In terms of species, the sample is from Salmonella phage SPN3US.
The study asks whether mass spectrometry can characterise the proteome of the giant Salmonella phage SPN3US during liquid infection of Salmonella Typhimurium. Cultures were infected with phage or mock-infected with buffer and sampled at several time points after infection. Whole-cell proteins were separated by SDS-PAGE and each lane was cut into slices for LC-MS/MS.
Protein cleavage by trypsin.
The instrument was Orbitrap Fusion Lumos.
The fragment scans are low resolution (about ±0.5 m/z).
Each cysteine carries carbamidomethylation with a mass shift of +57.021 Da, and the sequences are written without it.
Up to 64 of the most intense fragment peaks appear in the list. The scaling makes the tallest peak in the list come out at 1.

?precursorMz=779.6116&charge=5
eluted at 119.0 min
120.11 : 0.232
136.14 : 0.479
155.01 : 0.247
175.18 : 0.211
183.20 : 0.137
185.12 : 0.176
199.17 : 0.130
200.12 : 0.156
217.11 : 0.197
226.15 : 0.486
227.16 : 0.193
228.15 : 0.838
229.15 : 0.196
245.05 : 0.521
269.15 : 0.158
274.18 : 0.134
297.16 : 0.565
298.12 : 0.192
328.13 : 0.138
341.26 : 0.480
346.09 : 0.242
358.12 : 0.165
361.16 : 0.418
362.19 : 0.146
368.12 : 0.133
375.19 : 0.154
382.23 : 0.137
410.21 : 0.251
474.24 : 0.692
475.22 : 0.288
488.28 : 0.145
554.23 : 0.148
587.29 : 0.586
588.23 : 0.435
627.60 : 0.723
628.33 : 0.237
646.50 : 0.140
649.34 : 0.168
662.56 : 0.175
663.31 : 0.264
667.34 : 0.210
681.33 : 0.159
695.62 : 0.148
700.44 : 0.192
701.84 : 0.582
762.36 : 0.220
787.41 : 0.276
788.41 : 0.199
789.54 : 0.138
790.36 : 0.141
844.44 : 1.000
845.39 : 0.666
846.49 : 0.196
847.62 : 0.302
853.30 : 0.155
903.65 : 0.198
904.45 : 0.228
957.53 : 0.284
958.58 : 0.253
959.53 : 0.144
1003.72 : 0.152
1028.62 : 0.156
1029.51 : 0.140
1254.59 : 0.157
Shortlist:
* LNLFQLSAHPGIVQEGYDETDEIAPGAALGSLLLSVR: 0.99
Modifications: none
Molecular formula: C174H277N45O56
Calculated monoisotopic mass: 3893.0211 Da
Error: +0.1 ppm
Share of listed intensity explained: 46%
Protein's organism: Salmonella phage
Residues whose order the peaks leave open: L1-N2, Q5-I12, V13-A24, P25-A27
Fragment matches:
ion	m/z
immonium F	120.11
immonium Y	136.14
y1	175.18
a2	200.12
b2	228.15
y2	274.18
b3	341.26
y3	361.16
y3 13C	362.19
y4	474.24
y4 13C	475.22
b4	488.28
y5	587.29
y13++	627.60
b12++	646.50
y6	700.44
y7	787.41
y8	844.44
y8 13C	845.39
y9	957.53
y10	1028.62